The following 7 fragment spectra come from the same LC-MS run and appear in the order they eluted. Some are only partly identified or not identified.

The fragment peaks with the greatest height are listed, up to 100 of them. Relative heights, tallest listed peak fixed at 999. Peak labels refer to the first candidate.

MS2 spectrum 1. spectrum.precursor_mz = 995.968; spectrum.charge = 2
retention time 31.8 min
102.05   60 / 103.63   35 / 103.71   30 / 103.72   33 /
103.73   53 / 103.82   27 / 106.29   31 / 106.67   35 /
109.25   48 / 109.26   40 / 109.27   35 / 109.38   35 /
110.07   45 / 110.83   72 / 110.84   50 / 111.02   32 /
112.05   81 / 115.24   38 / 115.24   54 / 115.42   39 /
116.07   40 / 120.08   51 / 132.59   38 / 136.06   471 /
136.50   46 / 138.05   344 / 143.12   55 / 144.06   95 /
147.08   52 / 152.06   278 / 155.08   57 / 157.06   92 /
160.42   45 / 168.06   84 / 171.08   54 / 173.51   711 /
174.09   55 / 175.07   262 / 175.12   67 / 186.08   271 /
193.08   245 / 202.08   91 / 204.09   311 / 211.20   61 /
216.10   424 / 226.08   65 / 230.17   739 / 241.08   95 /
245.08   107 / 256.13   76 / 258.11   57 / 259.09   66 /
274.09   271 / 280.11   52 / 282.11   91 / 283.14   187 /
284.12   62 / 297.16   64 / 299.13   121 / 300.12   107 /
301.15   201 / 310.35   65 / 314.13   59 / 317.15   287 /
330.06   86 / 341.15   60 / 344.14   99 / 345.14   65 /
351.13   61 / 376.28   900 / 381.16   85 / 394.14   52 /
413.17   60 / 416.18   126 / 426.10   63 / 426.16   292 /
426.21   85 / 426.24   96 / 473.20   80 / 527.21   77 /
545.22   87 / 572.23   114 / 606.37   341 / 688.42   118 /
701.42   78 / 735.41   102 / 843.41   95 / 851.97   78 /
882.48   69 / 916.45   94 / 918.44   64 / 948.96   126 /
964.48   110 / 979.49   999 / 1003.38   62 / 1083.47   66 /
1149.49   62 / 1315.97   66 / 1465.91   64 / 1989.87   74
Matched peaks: none made
Ranking: no peptide assigned

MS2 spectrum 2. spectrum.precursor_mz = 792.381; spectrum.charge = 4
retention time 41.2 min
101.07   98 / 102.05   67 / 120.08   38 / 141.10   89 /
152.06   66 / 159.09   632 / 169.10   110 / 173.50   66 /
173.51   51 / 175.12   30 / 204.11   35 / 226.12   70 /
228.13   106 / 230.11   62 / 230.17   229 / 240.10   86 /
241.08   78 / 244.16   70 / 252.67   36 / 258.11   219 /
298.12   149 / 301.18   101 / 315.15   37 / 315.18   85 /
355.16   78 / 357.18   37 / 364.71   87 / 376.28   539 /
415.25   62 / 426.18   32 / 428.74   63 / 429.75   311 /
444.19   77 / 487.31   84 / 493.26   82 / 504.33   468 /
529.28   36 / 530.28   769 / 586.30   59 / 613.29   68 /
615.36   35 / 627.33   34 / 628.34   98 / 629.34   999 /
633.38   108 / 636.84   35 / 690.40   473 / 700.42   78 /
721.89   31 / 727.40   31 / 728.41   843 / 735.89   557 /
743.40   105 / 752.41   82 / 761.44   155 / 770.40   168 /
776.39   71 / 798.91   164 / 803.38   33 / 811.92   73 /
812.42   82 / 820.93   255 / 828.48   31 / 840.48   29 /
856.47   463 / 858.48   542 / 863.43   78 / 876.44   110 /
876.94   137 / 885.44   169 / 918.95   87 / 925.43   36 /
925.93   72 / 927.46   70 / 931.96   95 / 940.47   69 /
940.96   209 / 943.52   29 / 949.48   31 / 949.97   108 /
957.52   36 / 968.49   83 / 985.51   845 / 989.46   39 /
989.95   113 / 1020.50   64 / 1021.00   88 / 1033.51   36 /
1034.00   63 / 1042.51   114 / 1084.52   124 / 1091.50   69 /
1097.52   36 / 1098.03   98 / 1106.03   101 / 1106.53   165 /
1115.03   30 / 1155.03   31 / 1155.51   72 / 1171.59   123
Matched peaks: 376.28 (y1 +K(tmt)); 504.33 (y2 +Q); 252.67 (y2^2); 633.38 (y3 +E); 690.40 (y4 +G); 761.44 (y5 +A); 858.48 (y6 +P); 429.75 (y6^2); 636.84 (y9^2 +REE); 735.89 (y11^2 +PT); 1091.50 (y16^2); 415.25 (b2 +(tmt)-GQ); 530.28 (b3 +D); 629.34 (b4 +V); 728.41 (b5 +V); 856.47 (b6 +Q); 985.51 (b7 +E); 1171.59 (b8 +W); 487.31 (y2-NH3); 244.16 (y2-NH3^2); 615.36 (y3-H2O); 840.48 (y6-H2O); 770.40 (y12-H3PO4^2); 820.93 (y13-H3PO4^2); 885.44 (y14-H3PO4^2); 925.43 (y14-H2O^2); 949.48 (y15-H3PO4^2); 989.46 (y15-H2O^2); 989.95 (y15-NH3^2); 1042.51 (y16-H3PO4^2); 968.49 (b7-NH3); 1106.03 (b17-H3PO4^2); 700.42 (a5); 828.48 (a6); 957.52 (a7); 141.10 (internal PA-CO); 169.10 (internal PA); 226.12 (internal PAG); 228.13 (internal VQ); 230.11 (internal QE-CO); 240.10 (internal QE-H2O); 258.11 (internal QE); 315.15 (internal WQ); 355.16 (internal EPAG); 357.18 (internal VQE); 426.18 (internal QEW-H2O); 444.19 (internal QEW); 613.29 (internal PTREE); 101.07 (immonium Q); 102.05 (immonium E); 159.09 (immonium W); 230.17 (cleaved tag); 925.93 (y14-H2O^2 13C); 1106.53 (b17-H3PO4^2 13C)
Ranking:
1) (tmt)-GQDVVQEWQETS(ph)PTREEPAGEQK(tmt) | near certain
Chemical formula: C126[13C]8H211N34[15N]2O50P
Protein's organism: Homo sapiens

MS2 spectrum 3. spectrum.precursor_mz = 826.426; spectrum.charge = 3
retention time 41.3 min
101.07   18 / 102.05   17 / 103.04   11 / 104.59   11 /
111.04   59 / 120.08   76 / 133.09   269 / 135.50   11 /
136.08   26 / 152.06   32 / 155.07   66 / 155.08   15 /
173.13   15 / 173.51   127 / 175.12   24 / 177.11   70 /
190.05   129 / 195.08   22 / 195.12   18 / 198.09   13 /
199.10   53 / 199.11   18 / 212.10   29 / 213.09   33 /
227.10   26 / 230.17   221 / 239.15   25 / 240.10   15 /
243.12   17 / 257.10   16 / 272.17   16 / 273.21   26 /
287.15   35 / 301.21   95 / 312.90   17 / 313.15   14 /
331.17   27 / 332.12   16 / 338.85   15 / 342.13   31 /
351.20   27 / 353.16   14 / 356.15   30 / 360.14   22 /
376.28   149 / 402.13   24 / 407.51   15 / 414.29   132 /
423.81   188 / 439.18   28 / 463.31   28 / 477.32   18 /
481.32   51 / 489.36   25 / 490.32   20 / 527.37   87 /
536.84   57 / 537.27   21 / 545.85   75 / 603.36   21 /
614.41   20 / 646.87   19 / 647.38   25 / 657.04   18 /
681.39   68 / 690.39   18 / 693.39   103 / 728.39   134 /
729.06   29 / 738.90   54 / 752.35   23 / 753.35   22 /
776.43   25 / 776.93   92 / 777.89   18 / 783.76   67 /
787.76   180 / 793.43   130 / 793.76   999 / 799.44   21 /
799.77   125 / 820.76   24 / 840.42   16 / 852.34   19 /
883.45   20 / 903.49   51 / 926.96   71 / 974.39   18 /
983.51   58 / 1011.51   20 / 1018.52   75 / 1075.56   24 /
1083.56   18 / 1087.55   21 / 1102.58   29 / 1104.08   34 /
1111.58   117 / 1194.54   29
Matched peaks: 376.28 (y1 +K(tmt)); 489.36 (y2 +L); 423.81 (y3^2 +K(tmt)); 481.32 (y4^2 +D); 545.85 (y5^2 +E); 603.36 (y6^2 +D); 646.87 (y7^2 +S); 301.21 (b1 +(tmt)-A); 414.29 (b2 +I); 527.37 (b3 +I); 614.41 (b4 +S); 903.49 (b7 +SSD); 1018.52 (b8 +D); 536.84 (y5-H2O^2); 681.39 (y8-H3PO4^2); 738.90 (y9-H3PO4^2); 883.45 (y12-H3PO4^2); 926.96 (y13-H3PO4^2); 983.51 (y14-H3PO4^2); 1087.55 (b9-H3PO4); 273.21 (a1); 793.76 (prec-H3PO4^3); 820.76 (prec-NH3^3); 102.05 (immonium E); 230.17 (cleaved tag); 647.38 (y7^2 13C)
Ranking:
1) (tmt)-AIISSSDDS(ph)SDEDK(tmt)LK(tmt) | very likely
2) (tmt)-AIISSSDDSS(ph)DEDK(tmt)LK(tmt) | long shot
The fragments leave the site open.
Chemical formula: C93[13C]12H177N21[15N]3O41P
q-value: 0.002
Protein's organism: Homo sapiens

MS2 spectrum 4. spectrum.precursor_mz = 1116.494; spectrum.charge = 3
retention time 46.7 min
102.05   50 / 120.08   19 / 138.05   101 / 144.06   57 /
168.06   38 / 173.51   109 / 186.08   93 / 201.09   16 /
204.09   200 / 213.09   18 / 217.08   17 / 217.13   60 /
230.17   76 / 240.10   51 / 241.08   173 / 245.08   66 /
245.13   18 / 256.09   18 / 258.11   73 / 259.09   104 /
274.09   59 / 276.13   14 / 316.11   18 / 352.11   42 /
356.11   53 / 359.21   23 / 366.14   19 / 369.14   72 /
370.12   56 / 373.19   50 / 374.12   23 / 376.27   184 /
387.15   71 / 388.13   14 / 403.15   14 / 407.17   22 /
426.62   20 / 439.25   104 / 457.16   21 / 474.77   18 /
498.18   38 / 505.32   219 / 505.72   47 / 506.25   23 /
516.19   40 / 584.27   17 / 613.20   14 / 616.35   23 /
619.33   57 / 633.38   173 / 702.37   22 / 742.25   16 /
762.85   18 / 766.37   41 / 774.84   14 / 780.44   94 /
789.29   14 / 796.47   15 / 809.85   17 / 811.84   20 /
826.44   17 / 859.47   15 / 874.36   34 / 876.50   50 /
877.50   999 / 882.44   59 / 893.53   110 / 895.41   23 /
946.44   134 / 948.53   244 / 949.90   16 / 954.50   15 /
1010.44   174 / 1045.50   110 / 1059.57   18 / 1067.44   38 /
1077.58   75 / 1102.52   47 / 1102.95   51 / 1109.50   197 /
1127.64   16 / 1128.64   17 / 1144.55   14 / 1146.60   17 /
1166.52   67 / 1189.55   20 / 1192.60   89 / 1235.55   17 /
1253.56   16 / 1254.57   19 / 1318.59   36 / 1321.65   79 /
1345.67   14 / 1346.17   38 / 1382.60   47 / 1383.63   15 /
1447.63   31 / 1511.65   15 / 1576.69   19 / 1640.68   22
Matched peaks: 376.27 (y1 +K(tmt)); 505.32 (y2 +E); 633.38 (y3 +Q); 780.44 (y4 +F); 877.50 (y5 +P); 439.25 (y5^2); 948.53 (y6 +A); 474.77 (y6^2); 1077.58 (y7 +E); 1192.60 (y8 +D); 1321.65 (y9 +E); 359.21 (b1 +(tmt)-E); 506.25 (b2 +M(ox)); 619.33 (b3 +L); 766.37 (b4 +M(ox)); 895.41 (b5 +E); 1010.44 (b6 +D); 1109.50 (b7 +V); 1166.52 (b8 +G); 1253.56 (b9 +S); 1382.60 (b10 +E); 1511.65 (b11 +E); 1640.68 (b12 +E); 616.35 (y3-NH3); 1059.57 (y7-H2O); 702.37 (b4-CH4SO); 946.44 (b6-CH4SO); 1045.50 (b7-CH4SO); 1102.52 (b8-CH4SO); 1189.55 (b9-CH4SO); 1235.55 (b9-H2O); 1576.69 (b12-CH4SO); 201.09 (internal EA); 217.08 (internal SE); 217.13 (internal PF-CO); 240.10 (internal EQ-H2O); 241.08 (internal EE-H2O); 245.08 (internal ED); 245.13 (internal PF); 258.11 (internal EQ); 259.09 (internal EE); 276.13 (internal FQ); 316.11 (internal DEA); 356.11 (internal EED-H2O); 369.14 (internal EEQ-H2O); 370.12 (internal EEE-H2O); 373.19 (internal PFQ); 374.12 (internal EED); 387.15 (internal EEQ); 388.13 (internal EEE); 403.15 (internal GSEE); 516.19 (internal EEEQ); 102.05 (immonium E); 120.08 (immonium F); 230.17 (cleaved tag); 1254.57 (b9 13C)
Ranking:
1) (tmt)-EM(ox)LM(ox)EDVGSEEEQEEEDEAPFQEK(tmt) | near certain
Chemical formula: C133[13C]8H217N29[15N]2O58S2
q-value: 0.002
Protein's organism: Homo sapiens

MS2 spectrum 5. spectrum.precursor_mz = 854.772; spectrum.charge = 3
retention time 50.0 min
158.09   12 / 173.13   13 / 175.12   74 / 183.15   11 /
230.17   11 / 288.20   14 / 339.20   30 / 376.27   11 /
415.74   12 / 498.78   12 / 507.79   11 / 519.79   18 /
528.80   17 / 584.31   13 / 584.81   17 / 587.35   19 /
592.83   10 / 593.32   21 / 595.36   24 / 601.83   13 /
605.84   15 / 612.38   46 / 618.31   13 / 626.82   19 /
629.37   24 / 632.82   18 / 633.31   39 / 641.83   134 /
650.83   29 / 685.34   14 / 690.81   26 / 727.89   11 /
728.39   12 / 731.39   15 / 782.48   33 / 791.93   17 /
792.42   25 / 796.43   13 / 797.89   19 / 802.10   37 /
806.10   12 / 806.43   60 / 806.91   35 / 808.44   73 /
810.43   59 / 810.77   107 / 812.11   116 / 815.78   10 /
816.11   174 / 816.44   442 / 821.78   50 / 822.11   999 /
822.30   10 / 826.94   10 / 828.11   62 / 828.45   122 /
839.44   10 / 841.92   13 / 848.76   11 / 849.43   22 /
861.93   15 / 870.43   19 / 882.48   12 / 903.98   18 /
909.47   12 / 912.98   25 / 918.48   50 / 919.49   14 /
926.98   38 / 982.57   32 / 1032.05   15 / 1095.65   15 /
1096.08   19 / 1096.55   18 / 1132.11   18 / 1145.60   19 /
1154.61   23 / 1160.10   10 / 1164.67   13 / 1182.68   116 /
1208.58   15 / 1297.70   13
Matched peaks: 175.12 (y1 +R); 612.38 (y5); 782.48 (y7 +GL); 982.57 (y9 +EA); 1095.65 (y10 +L); 1182.68 (y11 +S); 1297.70 (y12 +D); 791.93 (y14^2 +RE); 629.37 (b3 +(tmt)-GWR); 690.81 (b9^2); 158.09 (y1-NH3); 595.36 (y5-NH3); 1164.67 (y11-H2O); 918.48 (y17-H3PO4^2); 796.43 (b5-NH3); 882.48 (b6-H3PO4); 519.79 (b7-H3PO4^2); 584.31 (b8-H3PO4^2); 641.83 (b9-H3PO4^2); 685.34 (b10-H3PO4^2); 841.92 (b13-H3PO4^2); 870.43 (b14-H3PO4^2); 926.98 (b15-H3PO4^2); 1032.05 (b17-H3PO4^2); 1096.08 (b18-H3PO4^2); 1145.60 (b19-H3PO4^2); 822.11 (prec-H3PO4^3); 848.76 (prec-H2O^3); 339.20 (internal PLQ); 230.17 (cleaved tag); 584.81 (b8-H3PO4^2 13C)
Ranking:
1) (tmt)-GWRPSS(ph)REDSLEAGLPLQVR | likely
2) (tmt)-GWRPS(ph)SREDSLEAGLPLQVR | long shot
The fragments leave the site open.
Protein's organism: Homo sapiens

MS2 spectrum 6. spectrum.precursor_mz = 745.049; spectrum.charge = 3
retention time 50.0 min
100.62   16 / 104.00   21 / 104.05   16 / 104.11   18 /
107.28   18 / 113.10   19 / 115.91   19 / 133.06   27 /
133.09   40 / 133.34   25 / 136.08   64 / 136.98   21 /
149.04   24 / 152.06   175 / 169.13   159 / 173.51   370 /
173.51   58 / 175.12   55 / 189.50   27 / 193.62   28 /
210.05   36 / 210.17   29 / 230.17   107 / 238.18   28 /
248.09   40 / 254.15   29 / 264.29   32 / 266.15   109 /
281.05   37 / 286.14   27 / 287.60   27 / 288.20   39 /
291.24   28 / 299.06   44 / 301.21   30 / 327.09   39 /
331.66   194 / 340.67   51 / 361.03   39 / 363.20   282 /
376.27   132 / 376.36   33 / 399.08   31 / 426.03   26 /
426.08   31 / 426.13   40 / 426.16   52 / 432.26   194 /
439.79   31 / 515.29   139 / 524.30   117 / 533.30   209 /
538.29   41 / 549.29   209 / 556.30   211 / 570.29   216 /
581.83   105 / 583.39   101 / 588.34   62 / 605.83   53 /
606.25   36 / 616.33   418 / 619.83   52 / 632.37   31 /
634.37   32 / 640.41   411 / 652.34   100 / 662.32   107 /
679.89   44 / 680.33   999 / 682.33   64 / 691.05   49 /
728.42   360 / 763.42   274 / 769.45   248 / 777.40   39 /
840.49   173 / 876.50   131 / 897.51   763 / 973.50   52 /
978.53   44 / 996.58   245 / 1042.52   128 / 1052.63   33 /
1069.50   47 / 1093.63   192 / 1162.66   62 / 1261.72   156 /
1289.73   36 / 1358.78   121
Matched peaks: 175.12 (y1 +R); 288.20 (y2 +L); 583.39 (y5 +PVV); 640.41 (y6 +G); 769.45 (y7 +E); 840.49 (y8 +A); 897.51 (y9 +G); 996.58 (y10 +V); 1093.63 (y11 +P); 777.40 (y15^2); 301.21 (b1 +(tmt)-A); 533.30 (b3 +MT); 680.33 (b4 +M(ox)); 973.50 (b7 +PPV); 1162.66 (y12-H3PO4); 581.83 (y12-H3PO4^2); 1261.72 (y13-H3PO4); 1358.78 (y14-H3PO4); 679.89 (y14-H3PO4^2); 728.42 (y15-H3PO4^2); 515.29 (b3-H2O); 616.33 (b4-CH4SO); 662.32 (b4-H2O); 1042.52 (b8-H3PO4); 652.34 (a4); 254.15 (internal PVG); 104.05 (immonium M); 230.17 (cleaved tag)
Ranking:
1) (tmt)-AMTM(ox)PPVS(ph)PVGAEGPVVLR | likely
2) (tmt)-AM(ox)TMPPVS(ph)PVGAEGPVVLR | long shot
The fragments leave the site open.
Protein's organism: Homo sapiens

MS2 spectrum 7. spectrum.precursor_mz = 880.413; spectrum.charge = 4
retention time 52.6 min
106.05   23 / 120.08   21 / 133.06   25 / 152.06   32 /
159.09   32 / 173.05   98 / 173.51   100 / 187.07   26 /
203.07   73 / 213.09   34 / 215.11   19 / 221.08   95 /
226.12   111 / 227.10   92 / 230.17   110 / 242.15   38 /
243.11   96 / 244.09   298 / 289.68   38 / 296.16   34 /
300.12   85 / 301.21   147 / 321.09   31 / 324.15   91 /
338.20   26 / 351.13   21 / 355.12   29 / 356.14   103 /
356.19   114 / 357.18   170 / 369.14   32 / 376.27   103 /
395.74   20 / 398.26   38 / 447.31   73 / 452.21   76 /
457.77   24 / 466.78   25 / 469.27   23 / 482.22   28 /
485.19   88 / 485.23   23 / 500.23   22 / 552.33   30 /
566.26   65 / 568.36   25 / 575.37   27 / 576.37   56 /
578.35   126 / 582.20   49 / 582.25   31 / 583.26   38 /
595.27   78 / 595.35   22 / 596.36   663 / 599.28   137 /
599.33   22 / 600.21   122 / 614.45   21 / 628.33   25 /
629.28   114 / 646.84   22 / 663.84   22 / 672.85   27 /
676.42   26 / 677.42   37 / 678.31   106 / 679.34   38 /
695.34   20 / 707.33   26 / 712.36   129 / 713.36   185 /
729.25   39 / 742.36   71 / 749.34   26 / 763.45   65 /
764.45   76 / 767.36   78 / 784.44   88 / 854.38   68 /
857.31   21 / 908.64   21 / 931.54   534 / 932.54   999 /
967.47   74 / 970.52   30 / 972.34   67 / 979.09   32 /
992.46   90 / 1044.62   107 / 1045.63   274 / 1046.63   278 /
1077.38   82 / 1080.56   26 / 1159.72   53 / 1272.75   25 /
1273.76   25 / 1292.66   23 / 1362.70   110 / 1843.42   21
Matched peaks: 106.05 (y1 +S); 221.08 (y2 +D); 1077.38 (y10); 301.21 (b1 +(tmt)-A); 398.26 (b2 +P); 596.36 (b4 +PT); 1362.70 (b12); 203.07 (y2-H2O); 578.35 (b4-H2O); 568.36 (a4); 230.17 (cleaved tag)
Ranking:
1) (tmt)-APPTPPPSTDTAPQPDSSLEILPEEEDEGADS | toss-up

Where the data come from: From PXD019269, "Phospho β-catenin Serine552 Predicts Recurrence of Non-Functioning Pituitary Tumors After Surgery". The origin of the sample is Homo sapiens. Recorded for this sample: material: pituitary tumour tissue; clinical group: non-functioning pituitary tumour; extract: TiO2 phosphopeptide enrichment; tmt channels: non-invasive/non-recurrent (126), invasive (127, 129), recurrent (130); fraction: bRPLC fraction 5. The digestion used trypsin. Instrument used: LTQ Orbitrap. Fragmentation used: HCD.